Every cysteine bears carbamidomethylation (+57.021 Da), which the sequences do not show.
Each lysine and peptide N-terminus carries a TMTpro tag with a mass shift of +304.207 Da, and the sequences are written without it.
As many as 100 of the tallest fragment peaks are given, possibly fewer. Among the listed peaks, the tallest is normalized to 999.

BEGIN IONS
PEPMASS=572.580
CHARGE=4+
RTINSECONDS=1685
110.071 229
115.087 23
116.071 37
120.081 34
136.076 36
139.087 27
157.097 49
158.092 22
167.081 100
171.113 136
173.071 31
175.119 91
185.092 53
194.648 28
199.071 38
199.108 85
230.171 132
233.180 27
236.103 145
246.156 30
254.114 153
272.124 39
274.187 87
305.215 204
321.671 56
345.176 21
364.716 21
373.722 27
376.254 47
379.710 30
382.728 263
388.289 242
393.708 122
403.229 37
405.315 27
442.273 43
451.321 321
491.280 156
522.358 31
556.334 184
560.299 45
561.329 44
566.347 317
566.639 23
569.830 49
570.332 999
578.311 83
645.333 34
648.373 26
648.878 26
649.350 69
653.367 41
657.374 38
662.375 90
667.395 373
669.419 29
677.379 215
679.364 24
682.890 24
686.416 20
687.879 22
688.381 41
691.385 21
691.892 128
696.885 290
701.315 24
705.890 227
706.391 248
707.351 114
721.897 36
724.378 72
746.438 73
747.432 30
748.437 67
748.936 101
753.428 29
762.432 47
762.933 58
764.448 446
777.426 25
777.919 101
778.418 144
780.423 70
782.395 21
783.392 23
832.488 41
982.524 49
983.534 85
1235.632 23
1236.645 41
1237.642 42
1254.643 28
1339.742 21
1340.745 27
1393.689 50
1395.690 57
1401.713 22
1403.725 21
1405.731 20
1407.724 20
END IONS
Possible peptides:
  ADSEKPSSIPTDK: 99%
Monoisotopic mass: 2286.2889 Da
Cleavages seen: 11 of 12
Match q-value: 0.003
Organism: Homo sapiens
Observed mass: 2286.291 Da
Cleavage: one end was not made by the enzyme
Stretches of unproven order: P6-S7
Fragment assignments: 157.097 = int(PS-CO); 167.081 = int(PS-H2O); 171.113 = int(PT-CO); 185.092 = int(PS); 199.108 = int(PT); 254.114 = int(PSS-H2O); 272.124 = int(PSS); 305.215 = cleaved tag; 373.722 = y4-H2O++; 376.254 = b1; 382.728 = y4++; 451.321 = y1; 491.280 = b2; 560.299 = b3-H2O; 561.329 = b5-H2O++; 566.347 = y2; 570.332 = b5++; 578.311 = b3; 653.367 = b7-H2O++; 662.375 = b7++; 667.395 = y3; 696.885 = b8-H2O++; 705.890 = b8++; 706.391 = b8++ M+1; 707.351 = b4; 746.438 = y4-H2O; 753.428 = b9-H2O++; 762.432 = b9++; 762.933 = b9++ M+1; 764.448 = y4

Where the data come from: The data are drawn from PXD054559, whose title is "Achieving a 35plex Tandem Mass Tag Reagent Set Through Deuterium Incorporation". Species of origin: Homo sapiens. The sample: material: cells. Proteins were cut into peptides with trypsin. Ion dissociation was performed by HCD.